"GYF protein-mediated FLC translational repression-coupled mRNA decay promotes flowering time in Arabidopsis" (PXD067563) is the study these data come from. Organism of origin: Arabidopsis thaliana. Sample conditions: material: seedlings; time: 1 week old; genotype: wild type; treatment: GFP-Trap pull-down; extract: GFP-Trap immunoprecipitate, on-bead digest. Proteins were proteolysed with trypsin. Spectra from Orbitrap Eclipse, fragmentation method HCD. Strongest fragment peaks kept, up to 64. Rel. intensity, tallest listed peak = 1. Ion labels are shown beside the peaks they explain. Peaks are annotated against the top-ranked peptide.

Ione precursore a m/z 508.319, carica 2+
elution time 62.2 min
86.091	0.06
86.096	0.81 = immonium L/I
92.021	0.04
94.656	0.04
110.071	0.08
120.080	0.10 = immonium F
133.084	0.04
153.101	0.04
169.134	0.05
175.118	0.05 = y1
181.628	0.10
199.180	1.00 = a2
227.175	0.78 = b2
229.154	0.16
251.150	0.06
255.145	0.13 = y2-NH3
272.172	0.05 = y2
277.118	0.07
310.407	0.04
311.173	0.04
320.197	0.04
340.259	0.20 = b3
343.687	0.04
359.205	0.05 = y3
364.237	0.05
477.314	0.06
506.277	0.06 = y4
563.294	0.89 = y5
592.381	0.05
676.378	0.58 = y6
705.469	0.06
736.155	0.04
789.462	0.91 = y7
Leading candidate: LILIGFSPR [0.99]
Matched intensity: 83%; Observed mass: 1014.623 Da; Residues the ladder does not order: none